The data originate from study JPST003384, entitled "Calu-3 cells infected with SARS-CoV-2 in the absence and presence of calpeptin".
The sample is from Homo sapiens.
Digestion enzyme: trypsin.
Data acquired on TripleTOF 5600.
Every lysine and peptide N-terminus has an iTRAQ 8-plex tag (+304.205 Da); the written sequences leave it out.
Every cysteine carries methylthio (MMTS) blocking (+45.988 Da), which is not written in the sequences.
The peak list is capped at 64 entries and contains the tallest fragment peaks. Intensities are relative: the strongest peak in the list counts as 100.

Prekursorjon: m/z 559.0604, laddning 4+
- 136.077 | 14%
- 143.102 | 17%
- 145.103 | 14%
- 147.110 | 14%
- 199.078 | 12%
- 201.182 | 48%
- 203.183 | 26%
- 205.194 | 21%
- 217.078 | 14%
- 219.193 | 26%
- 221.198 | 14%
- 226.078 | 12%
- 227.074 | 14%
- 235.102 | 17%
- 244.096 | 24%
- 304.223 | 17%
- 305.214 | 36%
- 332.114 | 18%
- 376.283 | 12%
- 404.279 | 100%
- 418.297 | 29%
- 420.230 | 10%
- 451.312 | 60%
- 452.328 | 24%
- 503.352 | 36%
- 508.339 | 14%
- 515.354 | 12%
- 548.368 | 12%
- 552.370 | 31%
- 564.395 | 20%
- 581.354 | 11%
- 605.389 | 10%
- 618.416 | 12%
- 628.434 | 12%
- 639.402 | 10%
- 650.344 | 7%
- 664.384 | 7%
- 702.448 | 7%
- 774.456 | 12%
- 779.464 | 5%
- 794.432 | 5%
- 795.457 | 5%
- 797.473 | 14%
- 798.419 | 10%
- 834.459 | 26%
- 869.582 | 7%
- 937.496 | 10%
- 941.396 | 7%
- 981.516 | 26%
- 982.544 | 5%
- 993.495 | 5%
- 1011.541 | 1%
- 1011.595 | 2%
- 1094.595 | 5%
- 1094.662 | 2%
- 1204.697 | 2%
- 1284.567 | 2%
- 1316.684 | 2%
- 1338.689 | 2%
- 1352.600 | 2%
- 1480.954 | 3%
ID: VVSEDFLQDVSASTK
Certainty: confident
Modifications: only the fixed ones
Elemental formula: C84[13C]14H161N23[15N]2O33
Calculated mass: 2232.2099 Da
Mass error: +1.2 ppm
Explained intensity: 38%
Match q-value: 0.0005
Protein's organism: Homo sapiens
Annotated peaks:
- 136.077 | 14% (?)
- 143.102 | 17% (?)
- 145.103 | 14% (?)
- 147.110 | 14% (?)
- 199.078 | 12% (?)
- 201.182 | 48% (?)
- 203.183 | 26% (?)
- 205.194 | 21% (?)
- 217.078 | 14% (?)
- 219.193 | 26% (?)
- 221.198 | 14% (?)
- 226.078 | 12% (?)
- 227.074 | 14% (?)
- 235.102 | 17% (?)
- 244.096 | 24% (?)
- 304.223 | 17% (?)
- 305.214 | 36% (whole tag)
- 332.114 | 18% (?)
- 376.283 | 12% (a1+)
- 404.279 | 100% (b1+)
- 418.297 | 29% (?)
- 420.230 | 10% (?)
- 451.312 | 60% (y1+)
- 452.328 | 24% (?)
- 503.352 | 36% (b2+)
- 508.339 | 14% (?)
- 515.354 | 12% (?)
- 548.368 | 12% (?)
- 552.370 | 31% (y2+)
- 564.395 | 20% (?)
- 581.354 | 11% (?)
- 605.389 | 10% (?)
- 618.416 | 12% (?)
- 628.434 | 12% (?)
- 639.402 | 10% (y3+)
- 650.344 | 7% (?)
- 664.384 | 7% (?)
- 702.448 | 7% (?)
- 774.456 | 12% (?)
- 779.464 | 5% (y5-H2O+)
- 794.432 | 5% (?)
- 795.457 | 5% (?)
- 797.473 | 14% (y5+)
- 798.419 | 10% (?)
- 834.459 | 26% (b5+)
- 869.582 | 7% (?)
- 937.496 | 10% (?)
- 941.396 | 7% (?)
- 981.516 | 26% (b6+)
- 982.544 | 5% (?)
- 993.495 | 5% (?)
- 1011.541 | 1% (?)
- 1011.595 | 2% (?)
- 1094.595 | 5% (b7+)
- 1094.662 | 2% (?)
- 1204.697 | 2% (?)
- 1284.567 | 2% (?)
- 1316.684 | 2% (?)
- 1338.689 | 2% (?)
- 1352.600 | 2% (?)
- 1480.954 | 3% (?)